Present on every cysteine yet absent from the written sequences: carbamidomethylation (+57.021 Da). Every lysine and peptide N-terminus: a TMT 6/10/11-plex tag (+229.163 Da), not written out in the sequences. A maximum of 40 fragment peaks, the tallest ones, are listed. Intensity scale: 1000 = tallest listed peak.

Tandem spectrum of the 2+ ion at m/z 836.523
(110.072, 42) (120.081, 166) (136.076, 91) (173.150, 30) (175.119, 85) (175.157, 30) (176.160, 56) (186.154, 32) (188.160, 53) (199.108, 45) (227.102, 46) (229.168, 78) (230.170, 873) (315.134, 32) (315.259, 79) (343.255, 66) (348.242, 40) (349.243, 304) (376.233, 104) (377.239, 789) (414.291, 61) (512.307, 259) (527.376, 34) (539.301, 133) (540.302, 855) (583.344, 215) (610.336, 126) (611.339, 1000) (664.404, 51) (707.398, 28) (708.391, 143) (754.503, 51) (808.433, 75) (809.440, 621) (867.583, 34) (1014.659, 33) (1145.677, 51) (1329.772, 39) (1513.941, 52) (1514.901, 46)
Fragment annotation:
230.17,intact tag
120.08,imm(F)
175.12,y1
315.26,a1
343.26,b1
414.29,b2
1145.68,y11
754.50,b6
1329.77,y13
527.38,b3
867.58,b7
1014.66,b8
Top hit: IALGGLLFPVSSLR, fairly high, 90%
Theoretical neutral mass: 1671.0286 Da; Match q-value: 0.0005

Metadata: Species of origin: Felis catus. Proteolytic enzyme: trypsin. Measured on Q Exactive.